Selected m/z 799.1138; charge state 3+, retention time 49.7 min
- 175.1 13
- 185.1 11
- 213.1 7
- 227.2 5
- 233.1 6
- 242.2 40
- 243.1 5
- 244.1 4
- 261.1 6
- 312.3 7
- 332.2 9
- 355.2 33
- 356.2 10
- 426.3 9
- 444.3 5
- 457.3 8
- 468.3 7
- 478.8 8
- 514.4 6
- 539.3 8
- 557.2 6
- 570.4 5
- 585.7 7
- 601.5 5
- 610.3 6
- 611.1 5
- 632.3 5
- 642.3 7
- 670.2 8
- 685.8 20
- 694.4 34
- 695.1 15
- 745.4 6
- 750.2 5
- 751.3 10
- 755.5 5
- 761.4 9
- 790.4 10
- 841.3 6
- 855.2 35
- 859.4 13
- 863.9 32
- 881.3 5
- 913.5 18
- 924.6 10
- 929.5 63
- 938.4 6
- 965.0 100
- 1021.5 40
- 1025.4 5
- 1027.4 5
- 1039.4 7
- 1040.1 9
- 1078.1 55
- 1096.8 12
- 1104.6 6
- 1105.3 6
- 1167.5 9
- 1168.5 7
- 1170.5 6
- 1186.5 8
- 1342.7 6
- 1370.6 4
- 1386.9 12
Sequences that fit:
1. IQLIAMQPIPAPPVQRPSPADR: secure, 99%
PTMs: none
Elemental formula: C107H179N31O29S
Calculated mass: 2394.3206 Da
Mass error: -0.4 ppm
Cleavages seen: 12 of 21
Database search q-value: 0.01
Source protein: UPF0606 protein KIAA1549 (KIAA1549, Q9HCM3)
Location: 1486-1507
Protein's organism: Homo sapiens
Order not shown by the fragments: Q7-P8, P10-A11, V14-R16, P17-D21
Peak annotations: 175.1 y1; 242.2 b2; 355.2 b3; 356.2 b3 13C; 468.3 b4; 539.3 b5; 610.3 y11++; 642.3 y6; 670.2 b6; 694.4 y13++; 751.3 y14++; 761.4 y21+++; 790.4 b15-H2O++ or y15-H2O++; 863.9 y16++; 1021.5 y19++; 1025.4 y9; 1104.6 y10-H2O

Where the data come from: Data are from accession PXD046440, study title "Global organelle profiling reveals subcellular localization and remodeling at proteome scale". Organisms in this study: Homo sapiens and Human coronavirus OC43. The study maps the subcellular location of human proteins by immuno-capture of organelles and subcellular structures from HEK293 cells carrying CRISPR-introduced endogenous tags, followed by mass spectrometry. It also profiles how protein localization changes after infection with coronavirus OC43. A centrifugation-based nuclear/organelle/cytosol fractionation complements the immunoprecipitations. Recorded for this sample: strain: HEK293; material: cells. enzyme=trypsin. Spectra were acquired by HCD fragmentation; the instrument was Orbitrap Fusion Lumos. The fragment scans are low resolution (about ±0.5 m/z).